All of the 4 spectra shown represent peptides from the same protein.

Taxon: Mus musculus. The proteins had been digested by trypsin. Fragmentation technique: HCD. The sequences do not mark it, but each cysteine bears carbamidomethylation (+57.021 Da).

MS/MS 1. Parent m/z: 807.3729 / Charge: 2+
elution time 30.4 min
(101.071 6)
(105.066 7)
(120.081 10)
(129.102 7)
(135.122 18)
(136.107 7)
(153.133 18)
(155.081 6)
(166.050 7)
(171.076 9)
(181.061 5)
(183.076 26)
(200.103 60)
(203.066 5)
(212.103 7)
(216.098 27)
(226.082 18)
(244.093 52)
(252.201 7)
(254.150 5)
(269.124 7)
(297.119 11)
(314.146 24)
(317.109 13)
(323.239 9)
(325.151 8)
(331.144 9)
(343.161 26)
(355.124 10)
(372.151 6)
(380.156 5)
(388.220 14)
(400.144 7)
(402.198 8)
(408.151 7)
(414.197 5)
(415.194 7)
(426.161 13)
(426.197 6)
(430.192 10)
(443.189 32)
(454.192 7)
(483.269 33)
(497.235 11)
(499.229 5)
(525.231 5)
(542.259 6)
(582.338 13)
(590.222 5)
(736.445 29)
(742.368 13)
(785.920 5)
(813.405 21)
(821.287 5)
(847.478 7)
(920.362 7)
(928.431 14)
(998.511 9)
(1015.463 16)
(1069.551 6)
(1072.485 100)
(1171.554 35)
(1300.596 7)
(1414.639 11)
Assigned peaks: {"101.07": "immonium Q", "135.12": "y(1)-H2O", "136.11": "y(1)-NH3", "153.13": "y(1)", "183.08": "b(2)-NH3", "200.10": "b(2)", "203.07": "int(SD)", "216.10": "int(NE-CO)", "226.08": "int(NE-H2O)", "244.09": "int(NE)", "252.20": "y(2)", "297.12": "b(3)-NH3", "314.15": "b(3)", "323.24": "y(3)", "325.15": "int(NEV-H2O)", "331.14": "int(ACV)", "343.16": "int(NEV)", "372.15": "int(QNE)", "415.19": "a(4)", "426.16": "b(4)-NH3", "443.19": "b(4)", "483.27": "y(4)", "499.23": "y(9)-H2O^2", "525.23": "b(5)-NH3", "542.26": "b(5)", "582.34": "y(5)", "742.37": "y(6)", "813.41": "y(7)", "928.43": "y(8)", "1015.46": "y(9)", "1072.49": "y(10)", "1171.55": "y(11)", "1300.60": "y(12)", "1414.64": "y(13)"}
Top candidate: AQNEVGSDACVCAVK[Label:13C(6)]
Confidence: 99%

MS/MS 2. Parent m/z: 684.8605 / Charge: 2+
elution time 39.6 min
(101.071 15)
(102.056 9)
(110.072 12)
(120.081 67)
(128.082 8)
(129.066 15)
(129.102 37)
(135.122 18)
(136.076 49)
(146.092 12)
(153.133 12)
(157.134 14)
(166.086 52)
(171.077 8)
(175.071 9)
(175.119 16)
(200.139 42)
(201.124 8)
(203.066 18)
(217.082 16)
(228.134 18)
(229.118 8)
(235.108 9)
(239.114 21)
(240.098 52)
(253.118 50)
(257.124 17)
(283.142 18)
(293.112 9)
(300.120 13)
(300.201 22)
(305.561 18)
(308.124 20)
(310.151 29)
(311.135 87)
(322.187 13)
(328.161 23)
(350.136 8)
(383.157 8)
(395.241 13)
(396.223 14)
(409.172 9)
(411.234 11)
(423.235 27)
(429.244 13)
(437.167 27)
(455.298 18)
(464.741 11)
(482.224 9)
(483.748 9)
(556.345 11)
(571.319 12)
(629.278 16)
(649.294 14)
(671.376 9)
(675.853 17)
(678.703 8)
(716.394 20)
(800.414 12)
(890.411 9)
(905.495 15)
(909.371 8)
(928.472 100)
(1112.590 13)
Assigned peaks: {"101.07": "a(1)", "102.06": "immonium E", "120.08": "immonium F", "135.12": "y(1)-H2O", "153.13": "y(1)", "175.07": "int(DS-CO)", "201.12": "int(TV)", "203.07": "int(DS)", "229.12": "int(VE)", "239.11": "b(2)-H2O", "240.10": "b(2)-NH3", "257.12": "b(2)", "300.12": "int(PDS)", "300.20": "y(2)", "310.15": "b(3)-H2O", "311.14": "b(3)-NH3", "328.16": "b(3)", "411.23": "y(3)-H2O", "423.24": "b(4)-H2O", "429.24": "y(3)", "464.74": "y(8)^2", "629.28": "int(PDSTVE)", "675.85": "precursor-H2O^2", "716.39": "y(6)", "928.47": "y(8)", "1112.59": "y(10)"}
Top candidate: QQAIPDSTVEFK[Label:13C(6)]
Confidence: 99%

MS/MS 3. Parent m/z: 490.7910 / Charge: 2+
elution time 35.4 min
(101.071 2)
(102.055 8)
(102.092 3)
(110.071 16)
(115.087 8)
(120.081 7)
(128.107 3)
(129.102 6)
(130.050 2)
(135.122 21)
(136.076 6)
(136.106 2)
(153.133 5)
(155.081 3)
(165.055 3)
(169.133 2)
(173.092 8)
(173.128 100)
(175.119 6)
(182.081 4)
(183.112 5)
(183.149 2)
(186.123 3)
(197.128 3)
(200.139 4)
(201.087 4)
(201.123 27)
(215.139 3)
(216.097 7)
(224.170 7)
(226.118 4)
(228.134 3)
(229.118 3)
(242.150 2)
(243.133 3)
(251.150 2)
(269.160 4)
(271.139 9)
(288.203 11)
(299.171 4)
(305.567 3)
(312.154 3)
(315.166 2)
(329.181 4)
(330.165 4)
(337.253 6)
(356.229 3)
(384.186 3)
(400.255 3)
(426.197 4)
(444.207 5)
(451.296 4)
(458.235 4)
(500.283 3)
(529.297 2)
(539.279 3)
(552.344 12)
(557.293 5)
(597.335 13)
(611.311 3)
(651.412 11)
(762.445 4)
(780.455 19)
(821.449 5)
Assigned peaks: {"102.06": "immonium E", "135.12": "y(1)-H2O", "136.11": "y(1)-NH3", "153.13": "y(1)", "173.13": "a(2)", "183.11": "b(2)-H2O", "200.14": "int(NI-CO)", "201.12": "b(2)", "215.14": "int(LE-CO)", "216.10": "int(TN)", "224.17": "y(2)", "228.13": "int(NI)", "229.12": "int(EV)", "243.13": "int(LE)", "299.17": "int(NIA)", "312.15": "b(3)-H2O", "315.17": "int(VTN)", "329.18": "int(TNI)", "330.17": "b(3)", "337.25": "y(3)", "444.21": "int(EVTN)", "451.30": "y(4)", "552.34": "y(5)", "651.41": "y(6)", "762.45": "y(7)-H2O", "780.46": "y(7)"}
Top candidate: SLEVTNIAK[Label:13C(6)]
Confidence: 99%

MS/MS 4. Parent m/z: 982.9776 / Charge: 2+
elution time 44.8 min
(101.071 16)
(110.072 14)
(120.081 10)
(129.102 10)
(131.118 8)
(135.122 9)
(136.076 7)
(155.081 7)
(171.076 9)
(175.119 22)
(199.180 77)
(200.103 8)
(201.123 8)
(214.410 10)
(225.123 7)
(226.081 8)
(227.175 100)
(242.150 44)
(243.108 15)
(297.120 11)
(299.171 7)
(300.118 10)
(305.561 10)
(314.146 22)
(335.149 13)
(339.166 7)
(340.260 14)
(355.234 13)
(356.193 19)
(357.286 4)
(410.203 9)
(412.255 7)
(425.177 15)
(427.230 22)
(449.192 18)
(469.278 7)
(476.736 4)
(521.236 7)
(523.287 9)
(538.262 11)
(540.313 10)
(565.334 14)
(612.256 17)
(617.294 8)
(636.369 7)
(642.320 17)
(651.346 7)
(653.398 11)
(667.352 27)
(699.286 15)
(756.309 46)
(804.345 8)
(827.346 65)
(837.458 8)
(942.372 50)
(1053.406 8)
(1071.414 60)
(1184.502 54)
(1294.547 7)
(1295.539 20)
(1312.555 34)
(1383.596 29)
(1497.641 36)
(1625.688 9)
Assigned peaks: {"101.07": "immonium Q", "136.08": "immonium Y", "175.12": "y(1)", "199.18": "a(2)", "200.10": "int(AQ)", "227.18": "b(2)", "242.15": "int(IQ)", "243.11": "int(QN)", "314.15": "int(QNA)", "335.15": "y(2)", "340.26": "b(3)", "355.23": "int(IIQ)", "356.19": "int(IQN)", "427.23": "int(IQNA)", "449.19": "y(3)", "469.28": "int(IIQN)", "565.33": "b(5)-NH3", "612.26": "y(4)", "636.37": "b(6)-NH3", "653.40": "b(6)", "699.29": "y(5)", "756.31": "y(6)", "804.35": "y(14)-H2O^2", "827.35": "y(7)", "942.37": "y(8)", "1053.41": "y(9)-H2O", "1071.41": "y(9)", "1184.50": "y(10)", "1294.55": "y(11)-H2O", "1295.54": "y(11)-NH3", "1312.56": "y(11)", "1383.60": "y(12)", "1497.64": "y(13)", "1625.69": "y(14)"}
Top candidate: LIIQNAQLEDAGSYNCR
Confidence: 99%

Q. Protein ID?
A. Titin (Ttn, A2ASS6).